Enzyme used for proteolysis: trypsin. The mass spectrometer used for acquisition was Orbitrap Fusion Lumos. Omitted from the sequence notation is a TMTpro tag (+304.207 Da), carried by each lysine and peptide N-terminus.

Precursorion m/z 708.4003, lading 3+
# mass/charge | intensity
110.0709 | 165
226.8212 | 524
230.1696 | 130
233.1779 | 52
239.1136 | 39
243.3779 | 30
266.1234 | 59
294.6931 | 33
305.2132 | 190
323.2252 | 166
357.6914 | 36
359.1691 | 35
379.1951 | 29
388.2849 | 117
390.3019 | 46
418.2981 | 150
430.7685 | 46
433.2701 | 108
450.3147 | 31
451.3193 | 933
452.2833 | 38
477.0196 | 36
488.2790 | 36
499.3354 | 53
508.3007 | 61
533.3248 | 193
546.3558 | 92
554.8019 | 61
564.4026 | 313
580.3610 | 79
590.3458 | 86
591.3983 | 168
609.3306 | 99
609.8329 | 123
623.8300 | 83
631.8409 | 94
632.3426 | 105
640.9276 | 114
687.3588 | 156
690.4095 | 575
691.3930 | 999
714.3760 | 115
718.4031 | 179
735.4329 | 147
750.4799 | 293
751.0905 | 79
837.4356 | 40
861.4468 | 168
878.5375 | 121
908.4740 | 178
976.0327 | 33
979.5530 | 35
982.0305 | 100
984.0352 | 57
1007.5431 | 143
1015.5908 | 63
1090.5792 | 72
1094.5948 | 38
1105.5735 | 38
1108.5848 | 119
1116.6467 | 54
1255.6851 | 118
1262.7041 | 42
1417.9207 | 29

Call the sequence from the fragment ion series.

With m/z 708.4003 and charge 3+, the precursor has a neutral mass of 2122.179 Da.

From the C-terminus, the y series, with water plus one proton (19.018) as its origin:
y1 451.3193: +432.3015 = K(+304.21)
y2 564.4026: +113.0833 = L/I
y3 750.4799: +186.0773 = W
y4 878.5375: +128.0576 = Q
y5 1015.5908: +137.0533 = H
y6 1116.6467: +101.0559 = T
Difference between MH+ and the last y ion: 1006.54 = an unresolved gap

b ladder from the N-terminus, baseline proton = 1.007:
b1 418.2981: +417.2908 = L/I with the terminal +304.21
b2 533.3248: +115.0267 = D
b3 590.3458: +57.0210 = G
b4 718.4031: +128.0573 = Q
b5 908.4740: +190.0709 = W(+3.99)
b6 1007.5431: +99.0691 = V
b7 1108.5848: +101.0417 = T

The matching peptide is IDGQW[Trp->Kynurenin]VTHQWLK; 2122.182 Da is its calculated mass. Note that the steps do not separate L from I.

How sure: 0.90
Peak annotations: 110.0709 -> imm H, 305.2132 -> intact tag, 390.3019 -> a1, 418.2981 -> b1, 451.3193 -> y1, 508.3007 -> y5(2+), 533.3248 -> b2, 564.4026 -> y2, 590.3458 -> b3, 687.3588 -> b9(2+), 690.4095 -> a4, 718.4031 -> b4, 750.4799 -> y3, 878.5375 -> y4, 908.4740 -> b5, 979.5530 -> a6, 1007.5431 -> b6, 1015.5908 -> y5, 1090.5792 -> b7-H2O, 1108.5848 -> b7, 1116.6467 -> y6